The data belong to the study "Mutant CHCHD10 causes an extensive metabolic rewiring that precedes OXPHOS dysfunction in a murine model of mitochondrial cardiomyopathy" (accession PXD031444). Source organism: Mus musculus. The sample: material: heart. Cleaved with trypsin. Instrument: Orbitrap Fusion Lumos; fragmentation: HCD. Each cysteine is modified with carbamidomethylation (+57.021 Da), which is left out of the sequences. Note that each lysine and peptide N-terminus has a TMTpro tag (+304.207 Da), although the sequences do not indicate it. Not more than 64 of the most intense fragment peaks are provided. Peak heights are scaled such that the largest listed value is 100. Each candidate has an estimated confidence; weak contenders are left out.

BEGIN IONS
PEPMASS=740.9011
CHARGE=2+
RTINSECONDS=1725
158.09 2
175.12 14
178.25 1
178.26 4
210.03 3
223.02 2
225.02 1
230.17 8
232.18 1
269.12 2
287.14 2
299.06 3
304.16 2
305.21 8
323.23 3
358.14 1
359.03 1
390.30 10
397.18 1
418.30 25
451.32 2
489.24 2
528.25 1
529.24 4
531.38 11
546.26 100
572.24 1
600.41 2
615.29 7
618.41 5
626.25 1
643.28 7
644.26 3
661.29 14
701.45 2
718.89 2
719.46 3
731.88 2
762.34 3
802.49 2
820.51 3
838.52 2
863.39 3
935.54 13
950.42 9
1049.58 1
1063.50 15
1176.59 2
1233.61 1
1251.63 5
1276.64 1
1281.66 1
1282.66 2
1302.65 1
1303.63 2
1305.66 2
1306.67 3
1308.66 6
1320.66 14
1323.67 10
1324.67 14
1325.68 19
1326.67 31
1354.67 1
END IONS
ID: IISTTN[+0.9840]GGQER
Match probability: 99%
Calculated mass: 1479.7854 Da; Share of listed intensity explained: 62%; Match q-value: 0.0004; Protein match: Amine oxidase [flavin-containing] B (Maob, Q8BW75); Species: Mus musculus
Fragment annotation: 158.09 y1-NH3 | 175.12 y1 | 287.14 y2-NH3 | 304.16 y2 | 305.21 whole tag | 358.14 int N[+0.9840]GGQ | 390.30 a1 | 418.30 b1 | 489.24 y4 | 528.25 y5-H2O | 529.24 y5-NH3 | 531.38 b2 | 546.26 y5 | 600.41 b3-H2O | 618.41 b3 | 643.28 y6-H2O | 644.26 y6-NH3 | 661.29 y6 | 701.45 b4-H2O | 719.46 b4 | 762.34 y7 | 802.49 b5-H2O | 820.51 b5 | 863.39 y8 | 935.54 b6 | 950.42 y9 | 1049.58 b8 | 1063.50 y10